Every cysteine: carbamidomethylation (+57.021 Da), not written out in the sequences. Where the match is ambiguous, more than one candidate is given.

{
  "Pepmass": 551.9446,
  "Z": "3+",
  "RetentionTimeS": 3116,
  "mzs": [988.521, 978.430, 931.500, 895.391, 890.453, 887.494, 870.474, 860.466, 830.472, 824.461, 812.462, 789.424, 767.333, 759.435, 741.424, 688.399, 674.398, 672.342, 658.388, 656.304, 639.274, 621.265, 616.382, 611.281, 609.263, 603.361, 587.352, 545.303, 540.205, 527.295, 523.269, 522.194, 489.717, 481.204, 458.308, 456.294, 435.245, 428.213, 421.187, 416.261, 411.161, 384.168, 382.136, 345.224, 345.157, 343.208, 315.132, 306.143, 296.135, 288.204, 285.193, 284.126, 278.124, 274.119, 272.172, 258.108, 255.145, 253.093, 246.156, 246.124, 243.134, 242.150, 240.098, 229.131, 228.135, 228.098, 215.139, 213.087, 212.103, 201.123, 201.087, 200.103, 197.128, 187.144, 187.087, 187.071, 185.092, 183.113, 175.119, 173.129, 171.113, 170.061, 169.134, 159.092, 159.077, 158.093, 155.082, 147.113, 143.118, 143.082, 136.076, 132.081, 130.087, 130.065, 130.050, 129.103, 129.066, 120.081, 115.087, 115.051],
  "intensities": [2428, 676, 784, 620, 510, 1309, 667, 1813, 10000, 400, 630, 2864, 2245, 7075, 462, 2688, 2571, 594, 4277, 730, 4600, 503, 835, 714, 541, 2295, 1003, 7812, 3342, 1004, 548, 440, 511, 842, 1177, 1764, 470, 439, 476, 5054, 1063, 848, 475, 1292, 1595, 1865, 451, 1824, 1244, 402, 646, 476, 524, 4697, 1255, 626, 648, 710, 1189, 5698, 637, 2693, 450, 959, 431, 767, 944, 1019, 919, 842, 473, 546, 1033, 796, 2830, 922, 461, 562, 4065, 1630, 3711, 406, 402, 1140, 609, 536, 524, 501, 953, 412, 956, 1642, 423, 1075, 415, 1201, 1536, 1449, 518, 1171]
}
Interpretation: SAHDEVQQTLEAVAR
Match confidence: secure
Modifications: none; Backbone bonds with an ion: 13 of 14; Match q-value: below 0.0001; Protein match: Methyl accepting chemotaxis protein (MXAN_3668, Q1D668); Position in protein: 62-76; Measured neutral mass: 1652.812 Da
What each peak is:
y1: 175.119
y2: 246.156
y3: 345.224
y4: 416.261
y5: 545.303
y6: 658.388
y7: 759.435
y8: 887.494
b2: 159.077
b3: 296.135
b4: 411.161
b5: 540.205
b6: 639.274
b7: 767.333
b7(2+): 384.168
b8: 895.391
y1-17: 158.093
y2-17: 229.131
y5-18: 527.295
y7-18: 741.424
y8-17: 870.474
y8-18(2+): 435.245
b3-18: 278.124
b5-18: 522.194
b6-18: 621.265
b9-18: 978.430
b9-18(2+): 489.717
a6: 611.281
internal AVA: 242.150
internal HDE: 382.136
internal HDEV: 481.204

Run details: Origin (species): Myxococcus xanthus DK 1622. The sample was digested using trypsin. The data come from Q Exactive.